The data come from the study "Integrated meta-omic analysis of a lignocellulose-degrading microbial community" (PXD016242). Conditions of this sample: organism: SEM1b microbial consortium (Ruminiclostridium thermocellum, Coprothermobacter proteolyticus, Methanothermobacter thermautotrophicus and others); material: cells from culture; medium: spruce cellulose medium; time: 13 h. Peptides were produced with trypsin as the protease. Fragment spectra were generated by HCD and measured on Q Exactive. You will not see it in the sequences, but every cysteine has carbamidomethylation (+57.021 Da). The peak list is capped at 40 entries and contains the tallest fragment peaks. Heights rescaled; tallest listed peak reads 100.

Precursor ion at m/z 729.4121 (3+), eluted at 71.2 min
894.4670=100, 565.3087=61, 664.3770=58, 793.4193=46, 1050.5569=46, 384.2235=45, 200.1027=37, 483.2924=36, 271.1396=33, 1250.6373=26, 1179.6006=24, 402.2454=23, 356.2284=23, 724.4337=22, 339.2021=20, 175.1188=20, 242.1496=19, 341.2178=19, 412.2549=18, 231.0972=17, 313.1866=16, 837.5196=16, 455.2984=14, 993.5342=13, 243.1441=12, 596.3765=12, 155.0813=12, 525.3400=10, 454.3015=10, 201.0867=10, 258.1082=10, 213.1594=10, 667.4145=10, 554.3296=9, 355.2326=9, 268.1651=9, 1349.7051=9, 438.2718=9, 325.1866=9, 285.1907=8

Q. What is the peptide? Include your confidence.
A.
- AGAALVIAGLVAEGVTEVYNIR (very high, 99%)

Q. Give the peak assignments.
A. y1 175.1188, b3 200.1027, int AE 201.0867, int LV 213.1594, int TE 231.0972, int IAG 242.1496, a4 243.1441, int AEG 258.1082, b4 271.1396, int GAAL 313.1866, int VIAG 341.2178, int AALV 355.2326, a5 356.2284, b5 384.2235, y3 402.2454, a6 455.2984, b6 483.2924, y4 565.3087, b7 596.3765, y5 664.3770, b8 667.4145, b9 724.4337, y6 793.4193, b10 837.5196, y7 894.4670, y8 993.5342, y9 1050.5569, y10 1179.6006, y11 1250.6373, y12 1349.7051

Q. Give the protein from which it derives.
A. UDP-N-acetylglucosamine 1-carboxyvinyltransferase (murA, A3DHV1, Acetivibrio thermocellus), residues 373 to 394.

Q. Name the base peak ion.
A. The signal at m/z 894.4670 is annotated y7: the last 7 residues (TEVYNIR), charge 1+.